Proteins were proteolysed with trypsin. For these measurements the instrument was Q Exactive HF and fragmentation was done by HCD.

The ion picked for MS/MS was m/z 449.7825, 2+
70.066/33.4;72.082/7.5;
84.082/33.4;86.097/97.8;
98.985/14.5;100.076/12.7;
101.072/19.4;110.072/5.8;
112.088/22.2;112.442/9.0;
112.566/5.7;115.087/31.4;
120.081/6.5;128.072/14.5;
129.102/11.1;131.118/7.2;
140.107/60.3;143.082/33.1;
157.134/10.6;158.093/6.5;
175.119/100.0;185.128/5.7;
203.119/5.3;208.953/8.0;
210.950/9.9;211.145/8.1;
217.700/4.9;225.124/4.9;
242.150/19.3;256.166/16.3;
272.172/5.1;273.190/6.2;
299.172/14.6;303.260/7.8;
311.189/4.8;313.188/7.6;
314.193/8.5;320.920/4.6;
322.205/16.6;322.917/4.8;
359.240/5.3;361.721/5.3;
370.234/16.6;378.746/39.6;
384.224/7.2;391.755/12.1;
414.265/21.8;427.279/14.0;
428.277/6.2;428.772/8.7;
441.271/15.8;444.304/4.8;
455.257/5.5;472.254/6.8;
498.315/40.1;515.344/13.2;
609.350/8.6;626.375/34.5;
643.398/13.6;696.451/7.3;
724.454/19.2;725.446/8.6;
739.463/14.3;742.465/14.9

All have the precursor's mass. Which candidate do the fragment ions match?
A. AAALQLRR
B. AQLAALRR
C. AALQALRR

Selected: C, AALQALRR. Count the b and y ions that match: 7 for A, 8 for B and 12 for C.

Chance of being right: 0.98
Peak identities:
  175.119 y1+
  444.304 y3+
  515.344 y4+
  643.398 y5+
  322.205 y5++
  378.746 y6++
  414.265 y7++
  143.082 b2+
  256.166 b3+
  384.224 b4+
  455.257 b5+
  724.454 b7+
  158.093 y1-NH3+
  314.193 y2-NH3+
  427.279 y3-NH3+
  498.315 y4-NH3+
  626.375 y5-NH3+
  739.463 y6-NH3+
  370.234 y6-NH3++
  115.087 a2+
  696.451 a7+
  441.271 precursor-NH3++
  157.134 internal AL-CO
  185.128 internal AL
  242.150 internal LQ
  313.188 internal ALQ
  86.097 imm L/I
  101.072 imm Q
  112.088 imm R-NH3